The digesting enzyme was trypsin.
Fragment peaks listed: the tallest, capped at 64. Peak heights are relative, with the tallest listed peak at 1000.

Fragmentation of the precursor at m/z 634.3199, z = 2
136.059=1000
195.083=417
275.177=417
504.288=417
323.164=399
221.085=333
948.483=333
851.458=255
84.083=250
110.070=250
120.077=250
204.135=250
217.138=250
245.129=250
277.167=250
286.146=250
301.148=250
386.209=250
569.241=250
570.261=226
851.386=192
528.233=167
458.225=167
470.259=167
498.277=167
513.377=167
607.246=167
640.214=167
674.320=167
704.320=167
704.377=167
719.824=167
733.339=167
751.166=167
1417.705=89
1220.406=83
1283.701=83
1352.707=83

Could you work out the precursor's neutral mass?
Using (m/z − 1.00728) × 2, the mass is 1266.625 Da.

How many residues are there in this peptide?
Number of residues: 12.

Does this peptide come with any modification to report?
None.

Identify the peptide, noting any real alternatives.
YGVPFAETQAGK, firm

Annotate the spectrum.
{"84.083": "immonium K-NH3", "204.135": "y2+", "221.085": "b2+", "275.177": "y3+", "386.209": "y4-NH3+", "504.288": "y5+", "674.320": "internal PFAETQ", "704.377": "y7+", "851.458": "y8+", "948.483": "y9+"}

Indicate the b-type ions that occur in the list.
b2.

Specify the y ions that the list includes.
y2, y3, y5, y7, y8 and y9.